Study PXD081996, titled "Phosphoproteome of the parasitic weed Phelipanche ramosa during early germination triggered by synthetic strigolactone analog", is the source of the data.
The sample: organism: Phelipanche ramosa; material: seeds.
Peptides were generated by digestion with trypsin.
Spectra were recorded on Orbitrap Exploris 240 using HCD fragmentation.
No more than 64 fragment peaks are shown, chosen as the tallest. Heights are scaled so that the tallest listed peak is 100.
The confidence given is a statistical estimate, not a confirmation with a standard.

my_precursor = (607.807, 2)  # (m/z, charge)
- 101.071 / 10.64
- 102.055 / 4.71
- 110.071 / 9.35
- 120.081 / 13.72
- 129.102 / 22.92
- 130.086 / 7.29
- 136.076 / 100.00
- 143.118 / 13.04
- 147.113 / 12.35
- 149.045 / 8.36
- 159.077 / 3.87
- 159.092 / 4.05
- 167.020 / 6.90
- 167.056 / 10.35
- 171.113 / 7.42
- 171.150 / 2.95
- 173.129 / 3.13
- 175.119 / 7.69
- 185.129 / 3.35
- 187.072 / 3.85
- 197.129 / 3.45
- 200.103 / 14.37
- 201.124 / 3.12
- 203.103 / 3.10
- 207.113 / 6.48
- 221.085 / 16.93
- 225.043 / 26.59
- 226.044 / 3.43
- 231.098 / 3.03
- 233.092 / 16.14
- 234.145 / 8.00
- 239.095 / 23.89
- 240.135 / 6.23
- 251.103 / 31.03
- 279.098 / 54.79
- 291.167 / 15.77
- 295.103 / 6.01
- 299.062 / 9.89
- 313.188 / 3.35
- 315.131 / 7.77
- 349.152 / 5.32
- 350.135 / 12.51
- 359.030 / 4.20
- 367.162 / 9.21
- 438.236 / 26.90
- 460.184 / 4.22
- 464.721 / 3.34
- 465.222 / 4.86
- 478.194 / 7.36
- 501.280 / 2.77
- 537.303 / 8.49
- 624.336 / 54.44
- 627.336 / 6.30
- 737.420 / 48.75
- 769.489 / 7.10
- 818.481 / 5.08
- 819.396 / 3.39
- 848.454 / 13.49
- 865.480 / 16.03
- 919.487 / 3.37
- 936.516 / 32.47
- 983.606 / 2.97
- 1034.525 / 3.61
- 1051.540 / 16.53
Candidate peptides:
* YDAQISVFGSK (prob. 99%)
Mods: none | Elemental formula: C55H83N13O18 | Share of listed intensity explained: 69% | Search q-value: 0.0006 | Measured neutral mass: 1213.599 Da
Peaks accounted for:
mz,ion
147.11,y1
234.15,y2
291.17,y3
438.24,y4
537.30,y5
624.34,y6
737.42,y7
865.48,y8
936.52,y9
1051.54,y10
279.10,b2
350.14,b3
478.19,b4
129.10,y1-18
130.09,y1-17
848.45,y8-17
919.49,y9-17
1034.53,y10-17
460.18,b4-18
251.10,a2
159.08,int DA-28
173.13,int IS-28
187.07,int DA
200.10,int AQ
201.12,int IS
313.19,int AQI
315.13,int DAQ
101.07,imm(Q)
120.08,imm(F)
136.08,imm(Y)